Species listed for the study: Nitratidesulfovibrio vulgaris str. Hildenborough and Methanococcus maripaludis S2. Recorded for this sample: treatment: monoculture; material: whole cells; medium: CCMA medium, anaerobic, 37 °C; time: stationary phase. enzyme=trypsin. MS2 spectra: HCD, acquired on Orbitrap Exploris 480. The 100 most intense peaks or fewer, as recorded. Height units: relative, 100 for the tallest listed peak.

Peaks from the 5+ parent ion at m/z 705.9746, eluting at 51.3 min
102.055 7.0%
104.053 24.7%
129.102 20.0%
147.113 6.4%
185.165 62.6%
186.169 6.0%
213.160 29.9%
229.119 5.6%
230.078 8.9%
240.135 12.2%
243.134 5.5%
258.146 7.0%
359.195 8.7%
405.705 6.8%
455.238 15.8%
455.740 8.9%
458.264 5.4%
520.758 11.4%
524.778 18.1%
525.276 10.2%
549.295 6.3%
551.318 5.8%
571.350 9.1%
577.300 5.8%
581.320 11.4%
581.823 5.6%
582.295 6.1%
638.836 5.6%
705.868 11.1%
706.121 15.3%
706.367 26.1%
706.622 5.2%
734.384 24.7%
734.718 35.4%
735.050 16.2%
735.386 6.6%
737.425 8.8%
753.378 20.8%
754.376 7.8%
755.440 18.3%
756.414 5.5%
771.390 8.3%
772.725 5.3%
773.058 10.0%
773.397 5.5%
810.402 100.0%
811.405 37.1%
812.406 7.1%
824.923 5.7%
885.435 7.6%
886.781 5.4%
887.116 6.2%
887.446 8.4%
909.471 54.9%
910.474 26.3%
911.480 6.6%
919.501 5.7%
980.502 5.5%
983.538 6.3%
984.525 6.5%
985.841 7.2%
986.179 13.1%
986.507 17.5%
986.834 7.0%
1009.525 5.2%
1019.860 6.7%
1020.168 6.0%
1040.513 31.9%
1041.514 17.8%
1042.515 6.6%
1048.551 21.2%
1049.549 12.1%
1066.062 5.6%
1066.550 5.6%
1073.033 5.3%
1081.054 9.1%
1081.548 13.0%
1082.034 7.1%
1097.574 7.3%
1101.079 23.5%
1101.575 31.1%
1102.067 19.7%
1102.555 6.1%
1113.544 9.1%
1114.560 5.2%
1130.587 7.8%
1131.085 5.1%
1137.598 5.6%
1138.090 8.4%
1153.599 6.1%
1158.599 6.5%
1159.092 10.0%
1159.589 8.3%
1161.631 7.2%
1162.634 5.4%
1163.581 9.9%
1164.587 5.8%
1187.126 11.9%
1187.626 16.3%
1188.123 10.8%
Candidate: IVEKTPSIDNLDPFYREILEIMVGSDEFKK, very high, 99%
Modifications: none
Chemical formula: C160H253N37O50S
Theoretical neutral mass: 3524.8113 Da
Error: +7.2 ppm
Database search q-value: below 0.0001
Protein match: ATP/GTP-binding site motif A (P-loop):Small GTP-binding protein domain (MMP0901, Q6LYT6)
Location: 71-100
Residues the ladder does not order: I1-V2, E3-T5, P6-S7, P13-E17, L19-E20, S25-D26, E27-K29
Assignments:
y1: 147.113
y4: 551.318
y6: 753.378
y7: 810.402
y7++: 405.705
y8: 909.471
y8++: 455.238
y9: 1040.513
y9++: 520.758
y10: 1153.599
y10++: 577.300
y18++: 1101.079
y18+++: 734.384
y19++: 1158.599
y22+++: 886.781
y25+++: 985.841
b2: 213.160
b5: 571.350
b7: 755.440
b9: 983.538
b10: 1097.574
b10++: 549.295
b17++: 1009.525
b18++: 1066.062
b20++: 1187.126
y1-H2O: 129.102
b7-H2O: 737.425
a2: 185.165
int VE: 229.119
int DN: 230.078
int EK-H2O: 240.135
int EI: 243.134
int EK: 258.146
int EKT: 359.195
int VEKT: 458.264
Imm-E: 102.055
Imm-M: 104.053
a2 isotope: 186.169
y8++ isotope: 455.740
y18+++ isotope: 734.718
y18+++ 2nd isotope: 735.050
y18+++ 3rd isotope: 735.386
y6 isotope: 754.376
y7 isotope: 811.405
y7 2nd isotope: 812.406
y22+++ isotope: 887.116
y22+++ 2nd isotope: 887.446
y8 isotope: 910.474
y8 2nd isotope: 911.480
y25+++ isotope: 986.179
y25+++ 2nd isotope: 986.507
y25+++ 3rd isotope: 986.834
y9 isotope: 1041.514
y9 2nd isotope: 1042.515
y18++ isotope: 1101.575
y18++ 2nd isotope: 1102.067
y19++ isotope: 1159.092
y19++ 2nd isotope: 1159.589
b20++ isotope: 1187.626
b20++ 2nd isotope: 1188.123